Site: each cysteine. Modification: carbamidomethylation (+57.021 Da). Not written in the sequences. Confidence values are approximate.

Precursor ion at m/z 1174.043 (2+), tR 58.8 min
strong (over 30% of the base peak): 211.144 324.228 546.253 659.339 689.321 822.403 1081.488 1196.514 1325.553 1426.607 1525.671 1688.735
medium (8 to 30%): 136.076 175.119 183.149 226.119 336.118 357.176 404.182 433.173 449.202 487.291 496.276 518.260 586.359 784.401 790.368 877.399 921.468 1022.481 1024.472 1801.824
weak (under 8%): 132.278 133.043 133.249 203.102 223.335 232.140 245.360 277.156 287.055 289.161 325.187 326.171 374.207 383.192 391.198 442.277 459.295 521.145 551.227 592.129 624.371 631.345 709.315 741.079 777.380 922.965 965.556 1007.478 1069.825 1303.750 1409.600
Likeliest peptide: YGDPLIYVTEN[+0.9840]GFSTPSSENR
Chance of being right: 99%
Other possibilities: nothing close
Modifications: deamidation on N11
Elemental formula: C103H151N25O38
Theoretical neutral mass: 2346.0652 Da
Observed mass: 2346.071 Da
Annotated peaks: 136.076 (immonium Y), 175.119 (y1), 183.149 (PL-CO internal), 211.144 (PL internal), 277.156 (IY internal), 289.161 (y2), 324.228 (PLI internal), 326.171 (DPL internal), 336.118 (b3), 383.192 (GDPL internal), 433.173 (b4), 487.291 (PLIY internal), 518.260 (a5), 546.253 (b5), 586.359 (PLIYV internal), 631.345 (a6), 659.339 (b6), 689.321 (y6), 790.368 (y7), 822.403 (b7), 877.399 (y8), 921.468 (b8), 1024.472 (y9), 1081.488 (y10), 1196.514 (y11), 1325.553 (y12), 1426.607 (y13), 1525.671 (y14), 1688.735 (y15), 1801.824 (y16)

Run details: Experimental condition: organism: Brassica napus; material: rapeseed protein isolate; extract: alkaline extraction, acid precipitation, soluble at pH 7.2, ultrafiltration 3 kDa. Digest: trypsin. Fragmentation by HCD; spectra measured on Orbitrap Exploris 480.